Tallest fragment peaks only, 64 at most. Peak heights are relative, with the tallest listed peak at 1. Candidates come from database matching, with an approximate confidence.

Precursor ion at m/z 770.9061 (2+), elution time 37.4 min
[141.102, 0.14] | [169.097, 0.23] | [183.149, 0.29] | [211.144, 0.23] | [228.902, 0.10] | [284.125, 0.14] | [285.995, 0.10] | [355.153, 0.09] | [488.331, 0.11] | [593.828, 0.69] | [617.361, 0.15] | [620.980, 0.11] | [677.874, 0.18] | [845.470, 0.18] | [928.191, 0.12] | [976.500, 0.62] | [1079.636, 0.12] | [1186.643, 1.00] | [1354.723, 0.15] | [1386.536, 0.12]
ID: GEPAPIMDIETIVR 90%
PTMs: none; Chemical formula: C67H113N17O22S; Theoretical neutral mass: 1539.7967 Da; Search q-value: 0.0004; Protein: Indolepyruvate oxidoreductase subunit IorA (iorA, A0A4P9C6R8); Position in protein: 461-474; Stretches of unproven order: G1-E2, P5-I6, D8-I9, E10-R14
Ions assigned:
[141.102, 0.14] [int. PA-CO] | [169.097, 0.23] [int. PA] | [183.149, 0.29] [int. PI-CO] | [211.144, 0.23] [int. PI] | [228.902, 0.10] [?] | [284.125, 0.14] [b3] | [285.995, 0.10] [?] | [355.153, 0.09] [?] | [488.331, 0.11] [?] | [593.828, 0.69] [y10++] | [617.361, 0.15] [y5] | [620.980, 0.11] [?] | [677.874, 0.18] [y12++] | [845.470, 0.18] [y7] | [928.191, 0.12] [?] | [976.500, 0.62] [y8] | [1079.636, 0.12] [?] | [1186.643, 1.00] [y10] | [1354.723, 0.15] [y12] | [1386.536, 0.12] [?]

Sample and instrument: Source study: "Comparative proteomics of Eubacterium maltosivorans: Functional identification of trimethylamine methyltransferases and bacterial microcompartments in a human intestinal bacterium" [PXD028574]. This one is from Eubacterium maltosivorans. The sample: material: cells; medium: basal medium with 2.5 g/L peptone and 2.5 g/L yeast extract; treatment: betaine; dose: 20 mM; time: late exponential phase. The enzyme used for digestion was trypsin. Run on Orbitrap Exploris 480, fragmented with HCD.